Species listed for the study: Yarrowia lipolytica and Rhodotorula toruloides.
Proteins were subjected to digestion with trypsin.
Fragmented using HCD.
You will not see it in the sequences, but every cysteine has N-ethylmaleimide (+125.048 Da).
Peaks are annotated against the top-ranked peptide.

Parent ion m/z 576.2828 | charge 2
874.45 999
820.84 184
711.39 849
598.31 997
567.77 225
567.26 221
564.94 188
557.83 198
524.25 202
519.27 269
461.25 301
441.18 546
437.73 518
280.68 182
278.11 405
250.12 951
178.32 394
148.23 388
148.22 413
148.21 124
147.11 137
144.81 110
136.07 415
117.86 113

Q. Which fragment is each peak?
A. 136.07 (imm(Y)), 250.12 (a2), 278.11 (b2), 437.73 (y7++), 441.18 (b3), 461.25 (y4), 519.27 (y8++), 567.77 (precursor-NH3++), 598.31 (y5), 711.39 (y6), 874.45 (y7)

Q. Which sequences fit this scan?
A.
* NYYLHQSAR 99%

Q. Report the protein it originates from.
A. ATP-dependent RNA helicase (RHTO0S_02e02652g, A0A061AME2, Rhodotorula toruloides), residues 522 to 530 (other genes whose proteins hold it: 3).

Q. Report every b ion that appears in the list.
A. b2 and b3.

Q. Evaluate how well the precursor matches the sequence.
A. Expected m/z 576.2833; deviation -0.8 ppm.